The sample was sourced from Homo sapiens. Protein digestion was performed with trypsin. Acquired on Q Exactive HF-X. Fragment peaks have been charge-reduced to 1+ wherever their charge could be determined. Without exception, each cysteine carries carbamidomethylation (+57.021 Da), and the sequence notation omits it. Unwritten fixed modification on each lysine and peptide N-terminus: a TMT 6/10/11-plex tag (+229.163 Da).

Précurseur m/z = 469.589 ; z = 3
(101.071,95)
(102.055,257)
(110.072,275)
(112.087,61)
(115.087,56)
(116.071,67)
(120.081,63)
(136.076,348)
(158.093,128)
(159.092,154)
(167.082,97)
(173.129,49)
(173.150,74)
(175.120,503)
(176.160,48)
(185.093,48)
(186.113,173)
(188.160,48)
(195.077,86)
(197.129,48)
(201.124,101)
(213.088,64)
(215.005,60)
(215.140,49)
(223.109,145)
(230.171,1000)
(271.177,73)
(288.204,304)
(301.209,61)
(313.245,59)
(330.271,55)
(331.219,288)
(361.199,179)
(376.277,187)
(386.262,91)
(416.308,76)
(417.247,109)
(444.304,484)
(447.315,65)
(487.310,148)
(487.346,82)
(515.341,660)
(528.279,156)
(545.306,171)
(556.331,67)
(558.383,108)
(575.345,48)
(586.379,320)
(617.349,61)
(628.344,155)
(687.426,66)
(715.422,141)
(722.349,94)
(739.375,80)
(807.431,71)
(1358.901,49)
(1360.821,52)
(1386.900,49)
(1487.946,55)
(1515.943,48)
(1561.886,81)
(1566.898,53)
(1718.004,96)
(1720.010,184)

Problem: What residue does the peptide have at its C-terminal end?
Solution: Arginine (R)

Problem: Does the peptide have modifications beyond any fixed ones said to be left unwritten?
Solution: Yes, this peptide has oxidation on M6.

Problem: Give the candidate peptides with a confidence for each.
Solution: TLAAEM[+15.9949]QELR
Chance of being right: 99%
Could also be: none

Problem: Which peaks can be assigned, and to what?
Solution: cleaved tag (230.171); b3 (515.341); y1 (175.120); b2 (444.304); b4 (586.379); y2 (288.204); b1 (331.219); imm E (102.055); y4 (545.306); y4-NH3 (528.279); y5-CH4SO (628.344); b5 (715.422); y1-NH3 (158.093); y3 (417.247); a4 (558.383); imm Q (101.071); a3 (487.346); a2 (416.308); y2-NH3 (271.177); a5 (687.426); imm R-NH3 (112.087)

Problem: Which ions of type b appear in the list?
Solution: b1, b2, b3, b4 and b5.